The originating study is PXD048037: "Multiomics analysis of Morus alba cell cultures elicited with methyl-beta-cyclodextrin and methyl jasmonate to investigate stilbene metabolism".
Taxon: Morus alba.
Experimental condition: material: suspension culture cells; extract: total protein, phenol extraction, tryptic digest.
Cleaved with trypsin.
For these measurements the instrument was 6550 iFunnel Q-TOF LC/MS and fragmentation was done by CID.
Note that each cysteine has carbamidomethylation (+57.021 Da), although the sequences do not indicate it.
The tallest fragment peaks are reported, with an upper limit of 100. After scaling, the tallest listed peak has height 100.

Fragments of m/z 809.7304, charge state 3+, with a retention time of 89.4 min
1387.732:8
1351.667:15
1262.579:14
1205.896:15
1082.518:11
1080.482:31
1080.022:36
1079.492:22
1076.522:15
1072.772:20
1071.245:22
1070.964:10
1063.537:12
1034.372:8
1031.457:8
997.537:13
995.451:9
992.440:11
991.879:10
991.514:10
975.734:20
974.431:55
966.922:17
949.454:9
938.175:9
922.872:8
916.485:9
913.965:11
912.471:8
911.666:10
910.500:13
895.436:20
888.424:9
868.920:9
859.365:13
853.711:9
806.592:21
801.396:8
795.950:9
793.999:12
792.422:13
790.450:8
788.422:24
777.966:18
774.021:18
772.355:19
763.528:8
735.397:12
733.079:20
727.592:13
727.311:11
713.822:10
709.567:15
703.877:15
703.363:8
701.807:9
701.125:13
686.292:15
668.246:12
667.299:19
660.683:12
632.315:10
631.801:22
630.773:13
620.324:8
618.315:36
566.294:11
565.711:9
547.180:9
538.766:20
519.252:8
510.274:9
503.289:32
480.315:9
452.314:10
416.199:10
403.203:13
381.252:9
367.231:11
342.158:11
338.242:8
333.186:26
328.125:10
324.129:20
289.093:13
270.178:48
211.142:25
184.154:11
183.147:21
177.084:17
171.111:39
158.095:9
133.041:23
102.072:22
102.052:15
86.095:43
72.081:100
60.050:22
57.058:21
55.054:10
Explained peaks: y3+ = 333.19, y5+ = 503.29, y6+ = 618.32, y8+ = 788.42, y9+ = 916.49, y10+ = 1076.52, y10++ = 538.77, y11+ = 1262.58, y11++ = 631.80, y18++ = 974.43, y20++ = 1079.49, b2+ = 171.11, b3+ = 270.18, b4+ = 367.23, b5+ = 480.32, b13+ = 1351.67, y1-NH3+ = 158.10, y20-NH3++ = 1070.96, int PLPGSN = 566.29, imm. V = 72.08, imm. L/I = 86.10, imm. C(cam) = 133.04
Call: GLVPLPGSNNESWCQGLDGLASR 99%
Mods: only the fixed ones
Mass error: +1.9 ppm
Cleavages seen: 11 of 22
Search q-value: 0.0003
Source protein: Fructose-bisphosphate aldolase (L484_025843, W9R2N5)
Position in protein: 142-164